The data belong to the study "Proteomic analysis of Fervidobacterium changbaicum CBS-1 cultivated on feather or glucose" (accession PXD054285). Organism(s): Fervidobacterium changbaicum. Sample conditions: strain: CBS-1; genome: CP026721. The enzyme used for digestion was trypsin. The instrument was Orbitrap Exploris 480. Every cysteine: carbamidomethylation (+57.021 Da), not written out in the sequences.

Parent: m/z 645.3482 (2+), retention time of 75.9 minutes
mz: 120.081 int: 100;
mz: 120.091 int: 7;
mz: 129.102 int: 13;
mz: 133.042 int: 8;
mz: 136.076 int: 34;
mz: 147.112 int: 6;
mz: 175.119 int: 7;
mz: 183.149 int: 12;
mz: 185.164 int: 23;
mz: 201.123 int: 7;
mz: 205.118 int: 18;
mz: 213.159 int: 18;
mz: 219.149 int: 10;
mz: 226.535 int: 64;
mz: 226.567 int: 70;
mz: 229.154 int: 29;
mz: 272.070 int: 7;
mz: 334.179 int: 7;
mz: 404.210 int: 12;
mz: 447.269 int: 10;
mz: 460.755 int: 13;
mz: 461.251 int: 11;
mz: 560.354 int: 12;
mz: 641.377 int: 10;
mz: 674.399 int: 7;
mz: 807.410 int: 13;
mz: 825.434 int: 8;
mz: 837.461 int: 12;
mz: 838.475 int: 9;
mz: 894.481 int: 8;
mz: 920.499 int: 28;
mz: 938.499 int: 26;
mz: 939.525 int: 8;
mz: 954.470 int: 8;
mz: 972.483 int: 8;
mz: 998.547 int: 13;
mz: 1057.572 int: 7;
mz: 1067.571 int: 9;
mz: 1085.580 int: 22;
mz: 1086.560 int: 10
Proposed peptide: LPVHINYTFVS (98%)
Mods: none
Precursor mass error: +0.2 ppm
Share of listed intensity explained: 45%
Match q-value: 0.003
Source protein: Carbohydrate ABC transporter substrate-binding protein (CBS1_00525, A0ABX5QPJ0)
Location: 299-309
Neutral mass: 1288.682 Da
Fragment assignments: 205.12 y2, 447.27 b4, 560.35 b5, 674.40 b6, 837.46 b7, 938.50 b8, 1085.58 b9, 334.18 y3-18, 920.50 b8-18, 460.76 b8-18^2, 461.25 b8-17^2, 1067.57 b9-18, 183.15 a2, 120.08 immonium F, 136.08 immonium Y